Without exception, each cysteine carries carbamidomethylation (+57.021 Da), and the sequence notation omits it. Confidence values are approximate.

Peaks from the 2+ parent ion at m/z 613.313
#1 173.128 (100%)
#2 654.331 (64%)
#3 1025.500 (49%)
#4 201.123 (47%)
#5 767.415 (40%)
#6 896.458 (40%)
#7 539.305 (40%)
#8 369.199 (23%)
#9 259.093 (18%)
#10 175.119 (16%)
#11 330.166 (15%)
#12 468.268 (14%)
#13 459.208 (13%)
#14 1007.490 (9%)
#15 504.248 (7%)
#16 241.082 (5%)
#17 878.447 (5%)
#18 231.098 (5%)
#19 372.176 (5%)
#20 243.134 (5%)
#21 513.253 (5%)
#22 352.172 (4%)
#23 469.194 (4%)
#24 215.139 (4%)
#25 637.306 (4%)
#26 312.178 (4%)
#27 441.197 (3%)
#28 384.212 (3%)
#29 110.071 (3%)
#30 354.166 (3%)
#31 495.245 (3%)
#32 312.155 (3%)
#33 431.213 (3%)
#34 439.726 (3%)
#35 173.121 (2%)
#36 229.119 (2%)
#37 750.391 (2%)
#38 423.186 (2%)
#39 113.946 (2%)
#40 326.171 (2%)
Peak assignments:
173.128,a2
654.331,y6
1025.500,y9
201.123,b2
767.415,y7
896.458,y8
539.305,y5
369.199,y3
259.093,EE internal
175.119,y1
330.166,b3
468.268,y4
459.208,b4
1007.490,y9-H2O
504.248,y9-H2O++
241.082,EE-H2O internal
878.447,y8-H2O
231.098,EE-CO internal
372.176,LEE internal
243.134,LE internal
513.253,y9++
352.172,y3-NH3
215.139,LE-CO internal
637.306,y6-NH3
312.178,y2
441.197,b4-H2O
384.212,y7++
110.071,imm. H
354.166,LEE-H2O internal
312.155,b3-H2O
431.213,a4
439.726,y8-H2O++
229.119,ID internal
750.391,y7-NH3
Possible identities:
  SLEEIDAVGHR, very high
Mods: none
Formula: C51H84N16O19
Monoisotopic mass: 1224.6099 Da
Share of listed intensity explained: 97%
Bonds covered: 9 of 10
Protein's organism: Dehalobacter restrictus
Measured neutral mass: 1224.611 Da
Cleavage: one end was not made by the enzyme

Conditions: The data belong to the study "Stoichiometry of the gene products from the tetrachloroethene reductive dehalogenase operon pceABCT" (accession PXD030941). Sample organism: Dehalobacter restrictus. Protein cleavage by trypsin. Fragmentation by HCD; spectra measured on Orbitrap Exploris 480.